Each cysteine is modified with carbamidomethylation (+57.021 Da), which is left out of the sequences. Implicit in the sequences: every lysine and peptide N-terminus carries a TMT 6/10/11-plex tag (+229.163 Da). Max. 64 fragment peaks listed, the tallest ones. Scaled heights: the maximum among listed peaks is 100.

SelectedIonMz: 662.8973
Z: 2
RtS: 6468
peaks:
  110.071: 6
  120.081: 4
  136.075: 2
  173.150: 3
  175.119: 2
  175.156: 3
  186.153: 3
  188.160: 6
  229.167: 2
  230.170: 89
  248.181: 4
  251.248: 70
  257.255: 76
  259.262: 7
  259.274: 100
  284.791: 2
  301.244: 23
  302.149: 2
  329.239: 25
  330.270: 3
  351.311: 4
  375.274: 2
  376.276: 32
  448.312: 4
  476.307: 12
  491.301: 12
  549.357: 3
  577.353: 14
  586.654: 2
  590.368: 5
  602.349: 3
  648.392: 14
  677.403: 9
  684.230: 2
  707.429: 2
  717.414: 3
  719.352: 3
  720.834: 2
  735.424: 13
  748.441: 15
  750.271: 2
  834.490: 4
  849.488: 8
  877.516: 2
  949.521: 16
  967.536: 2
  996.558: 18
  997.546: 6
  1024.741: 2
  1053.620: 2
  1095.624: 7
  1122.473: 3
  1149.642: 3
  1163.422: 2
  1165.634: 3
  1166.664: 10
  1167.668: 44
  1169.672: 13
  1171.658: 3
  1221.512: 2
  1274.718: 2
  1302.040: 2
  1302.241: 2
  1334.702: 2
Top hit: VFTASVDK [firm]
Elemental formula: C55[13C]8H103N11[15N]2O17; Calculated mass: 1323.7804 Da; Backbone bonds with an ion: 7 of 7; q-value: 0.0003; Stretches of unproven order: none
Fragment matches:
y1	376.276
y2	491.301
y3	590.368
y4	677.403
y5	748.441
y6	849.488
y7	996.558
b1	329.239
b2	476.307
b3	577.353
b4	648.392
b5	735.424
b6	834.490
b7	949.521
b5-H2O	717.414
a1	301.244
a2	448.312
a3	549.357
a5	707.429
imm F	120.081
tag ion	230.170

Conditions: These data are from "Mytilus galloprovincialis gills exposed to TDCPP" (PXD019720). Sample origin: Mytilus galloprovincialis. The sample: run type: fraction series; material: gills; mixed conditions: control, solvent control (acetone) and TDCPP 10 µg/L at 7 and 28 days; extract: high pH reversed-phase peptide fraction; fraction: fraction 6. The protease here was trypsin. Instrument of acquisition: LTQ Orbitrap Elite.